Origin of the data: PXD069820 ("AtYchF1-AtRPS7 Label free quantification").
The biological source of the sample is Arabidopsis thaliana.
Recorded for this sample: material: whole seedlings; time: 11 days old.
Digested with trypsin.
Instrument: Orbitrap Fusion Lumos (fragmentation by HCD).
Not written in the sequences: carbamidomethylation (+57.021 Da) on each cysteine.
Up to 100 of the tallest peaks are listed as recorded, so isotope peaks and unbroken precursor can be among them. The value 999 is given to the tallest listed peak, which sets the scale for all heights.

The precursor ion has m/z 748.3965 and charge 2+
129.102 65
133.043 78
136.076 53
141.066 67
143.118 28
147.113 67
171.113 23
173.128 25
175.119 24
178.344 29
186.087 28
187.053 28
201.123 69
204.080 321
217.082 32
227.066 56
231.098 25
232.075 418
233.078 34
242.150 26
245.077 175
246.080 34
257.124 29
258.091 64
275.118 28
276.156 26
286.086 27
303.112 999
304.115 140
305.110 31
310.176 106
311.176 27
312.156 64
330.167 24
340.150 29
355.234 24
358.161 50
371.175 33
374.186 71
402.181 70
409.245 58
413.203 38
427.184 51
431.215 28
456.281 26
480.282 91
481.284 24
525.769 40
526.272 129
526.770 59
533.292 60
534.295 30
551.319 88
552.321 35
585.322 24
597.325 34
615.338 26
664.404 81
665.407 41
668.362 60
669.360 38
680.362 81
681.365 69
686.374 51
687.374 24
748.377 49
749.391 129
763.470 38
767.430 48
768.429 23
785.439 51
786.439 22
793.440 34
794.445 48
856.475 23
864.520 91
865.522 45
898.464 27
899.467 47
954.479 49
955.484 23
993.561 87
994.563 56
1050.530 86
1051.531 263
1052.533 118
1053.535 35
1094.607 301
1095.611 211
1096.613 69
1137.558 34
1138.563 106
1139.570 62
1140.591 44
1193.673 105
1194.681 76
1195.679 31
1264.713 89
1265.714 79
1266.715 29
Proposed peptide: CAAVTETVLAAVYK
Match confidence: firm, 99%
Modified residues: only the fixed ones
Matched intensity: 60%
Backbone bonds with an ion: 12 of 13
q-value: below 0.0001
Taxon: Arabidopsis thaliana
Neutral mass: 1494.778 Da
Order not fixed by the main ion series: C1-A2
Matched peaks: b3 at 303.112, b2 at 232.075, a2 at 204.080, y10 at 1094.607, y10 M+1 at 1095.611, b3 M+1 at 304.115, y2 at 310.176, y11 at 1193.673, y4 at 480.282, y8 at 864.520, y12 at 1264.713, y5 at 551.319, y9 at 993.561, y6 at 664.404, y12 M+1 at 1265.714, a1 at 133.043, y11 M+1 at 1194.681, a4 at 374.186, b4 at 402.181, y10 M+2 at 1096.613, internal-VT at 201.123, y1 at 147.113, y1-18 at 129.102, internal-VTE-18 at 312.156, y3 at 409.245, y9 M+1 at 994.563, immonium Y at 136.076, y8 M+1 at 865.522, y6 M+1 at 665.407, y7 at 763.470, y5 M+1 at 552.321, b2 M+1 at 233.078, y11 M+2 at 1195.679, y12 M+2 at 1266.715, internal-VTET at 431.215, internal-AV-28 at 143.118, a3 at 275.118, internal-AAV at 242.150, internal-TE at 231.098, internal-VT-28 at 173.128, internal-VLAA at 355.234, internal-VTE at 330.167, y4 M+1 at 481.284, internal-AV at 171.113